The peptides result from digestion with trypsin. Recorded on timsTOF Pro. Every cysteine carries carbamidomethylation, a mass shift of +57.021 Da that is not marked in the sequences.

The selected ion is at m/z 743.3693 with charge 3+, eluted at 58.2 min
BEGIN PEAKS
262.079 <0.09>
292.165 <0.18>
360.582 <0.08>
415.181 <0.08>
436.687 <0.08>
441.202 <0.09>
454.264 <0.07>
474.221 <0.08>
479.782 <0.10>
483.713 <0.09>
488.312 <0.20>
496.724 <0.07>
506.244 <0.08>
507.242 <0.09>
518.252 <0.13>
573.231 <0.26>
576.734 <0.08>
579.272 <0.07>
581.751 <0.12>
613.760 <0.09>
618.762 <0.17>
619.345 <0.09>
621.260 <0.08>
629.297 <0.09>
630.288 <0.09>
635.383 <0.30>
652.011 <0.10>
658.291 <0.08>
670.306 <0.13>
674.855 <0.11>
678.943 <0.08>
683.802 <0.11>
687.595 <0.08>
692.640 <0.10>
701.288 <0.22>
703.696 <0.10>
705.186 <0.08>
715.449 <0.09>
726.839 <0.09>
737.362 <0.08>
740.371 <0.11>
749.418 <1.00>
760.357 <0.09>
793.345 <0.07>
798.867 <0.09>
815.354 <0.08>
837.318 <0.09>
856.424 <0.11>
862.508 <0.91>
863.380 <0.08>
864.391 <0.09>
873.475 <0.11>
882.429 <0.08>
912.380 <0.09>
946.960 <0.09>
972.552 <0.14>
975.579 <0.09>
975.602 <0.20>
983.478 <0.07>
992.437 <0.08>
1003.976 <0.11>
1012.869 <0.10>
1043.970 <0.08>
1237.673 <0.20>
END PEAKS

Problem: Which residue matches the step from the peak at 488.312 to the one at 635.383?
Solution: The peaks are 147.071 apart, matching phenylalanine (F) with residue mass 147.068.

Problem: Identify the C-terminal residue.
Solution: Residue: arginine (R).

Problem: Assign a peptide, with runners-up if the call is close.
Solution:
#1 YKPEM[Oxidation]QAQCTLINFLVTR	99%

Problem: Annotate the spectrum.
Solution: b2 at 292.165 | y8-NH3++ at 479.782 | y4 at 488.312 | b8++ at 496.724 | b4 at 518.252 | int PEM[Oxidation]QA at 573.231 | b9++ at 576.734 | b10-NH3++ at 618.762 | y5 at 635.383 | b11++ at 683.802 | int PEM[Oxidation]QAQ at 701.288 | parent-H2O+++ at 737.362 | y6 at 749.418 | b6 at 793.345 | y7 at 862.508 | b7 at 864.391 | y8 at 975.602 | b8 at 992.437

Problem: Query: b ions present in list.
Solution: b2, b4, b6, b7, b8, b9 and b11.

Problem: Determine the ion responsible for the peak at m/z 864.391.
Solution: The ion b7 accounts for m/z 864.391: the first 7 residues (YKPEMQA), charge 1+.

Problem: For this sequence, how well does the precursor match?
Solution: By calculation the m/z is 743.3783, which means an error of -12.1 ppm.

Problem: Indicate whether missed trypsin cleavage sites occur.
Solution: None.